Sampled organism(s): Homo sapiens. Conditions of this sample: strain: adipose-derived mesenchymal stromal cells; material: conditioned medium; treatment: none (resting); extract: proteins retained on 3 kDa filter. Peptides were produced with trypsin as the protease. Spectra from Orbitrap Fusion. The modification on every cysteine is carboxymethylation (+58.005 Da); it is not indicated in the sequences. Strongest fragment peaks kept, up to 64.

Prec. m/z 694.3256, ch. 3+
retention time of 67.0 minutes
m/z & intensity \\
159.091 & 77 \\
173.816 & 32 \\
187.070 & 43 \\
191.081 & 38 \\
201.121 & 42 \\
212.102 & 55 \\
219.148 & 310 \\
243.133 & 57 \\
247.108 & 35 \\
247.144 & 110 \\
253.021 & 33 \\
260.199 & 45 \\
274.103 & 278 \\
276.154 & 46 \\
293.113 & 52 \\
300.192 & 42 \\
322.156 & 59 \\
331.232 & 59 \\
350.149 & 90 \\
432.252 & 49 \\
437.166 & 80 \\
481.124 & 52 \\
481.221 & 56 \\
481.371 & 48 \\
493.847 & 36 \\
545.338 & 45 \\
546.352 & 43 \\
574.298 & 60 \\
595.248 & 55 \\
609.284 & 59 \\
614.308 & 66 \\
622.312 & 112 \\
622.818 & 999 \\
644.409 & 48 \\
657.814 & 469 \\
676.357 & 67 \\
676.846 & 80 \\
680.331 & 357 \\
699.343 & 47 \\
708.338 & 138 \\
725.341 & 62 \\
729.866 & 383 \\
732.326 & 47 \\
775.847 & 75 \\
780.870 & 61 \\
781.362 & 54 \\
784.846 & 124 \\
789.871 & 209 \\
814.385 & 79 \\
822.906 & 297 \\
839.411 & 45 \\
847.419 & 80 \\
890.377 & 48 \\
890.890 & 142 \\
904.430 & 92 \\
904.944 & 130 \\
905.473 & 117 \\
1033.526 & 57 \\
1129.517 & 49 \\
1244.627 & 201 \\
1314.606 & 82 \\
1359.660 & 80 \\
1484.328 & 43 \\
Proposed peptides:
* SGEYWVDPNQGCKLDAIK - 0.99
Modifications: only the fixed ones; Mass error: -1.0 ppm; Intensity explained: 52%; Cleavages seen: 10 of 17; Protein: Collagen alpha-1(III) chain (COL3A1, P02461); Location: 1274-1291; Taxon: Homo sapiens; Order taken from the database: S1-E3, G11-D15, I17-K18
Annotated peaks:
| m/z | ion |
|---|---|
| 159.091 | imm. W |
| 187.070 | GE internal |
| 212.102 | PN internal |
| 260.199 | y2 |
| 274.103 | b3 |
| 293.113 | EY internal |
| 322.156 | YW-CO internal |
| 331.232 | y3 |
| 350.149 | YW internal |
| 437.166 | b4 |
| 574.298 | y10++ |
| 614.308 | y11-NH3++ |
| 622.818 | y11++ |
| 680.331 | y12++ |
| 729.866 | y13++ |
| 814.385 | y14-NH3++ |
| 822.906 | y14++ |
| 904.430 | y15++ |
| 905.473 | y8 |
| 1033.526 | y9 |
| 1244.627 | y11 |
| 1359.660 | y12 |